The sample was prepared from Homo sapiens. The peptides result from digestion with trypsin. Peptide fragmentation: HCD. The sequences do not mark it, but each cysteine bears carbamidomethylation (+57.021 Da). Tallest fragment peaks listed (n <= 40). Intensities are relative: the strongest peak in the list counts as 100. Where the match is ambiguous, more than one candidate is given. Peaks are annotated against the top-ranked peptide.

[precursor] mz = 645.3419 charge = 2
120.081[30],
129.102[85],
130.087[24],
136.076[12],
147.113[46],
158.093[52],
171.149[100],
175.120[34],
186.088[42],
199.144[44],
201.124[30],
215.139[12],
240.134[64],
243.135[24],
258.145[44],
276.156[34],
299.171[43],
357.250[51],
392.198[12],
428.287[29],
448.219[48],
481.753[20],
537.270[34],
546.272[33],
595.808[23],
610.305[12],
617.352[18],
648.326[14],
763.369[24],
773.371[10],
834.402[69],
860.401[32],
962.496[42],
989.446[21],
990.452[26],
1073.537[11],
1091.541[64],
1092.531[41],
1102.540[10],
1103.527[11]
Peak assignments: 129.102 y1-H2O+, 130.087 y1-NH3+, 147.113 y1+, 171.149 a2+, 199.144 b2+, 258.145 y2-H2O+, 276.156 y2+, 481.753 y8++, 537.270 y9-H2O++, 546.272 y9++, 595.808 y10++, 763.369 y6+, 834.402 y7+, 962.496 y8+, 1073.537 y9-H2O+, 1091.541 y9+
Sequence: VVEKADSWVEK - near certain
Molecular formula: C58H92N14O19; Theoretical neutral mass: 1288.6663 Da; Mass error: +2.3 ppm; Share of listed intensity explained: 51%; Backbone bonds with an ion: 7 of 10; Source protein: Cell cycle and apoptosis regulator protein 2 (CCAR2, Q8N163); Protein's organism: Homo sapiens; Neutral mass: 1288.669 Da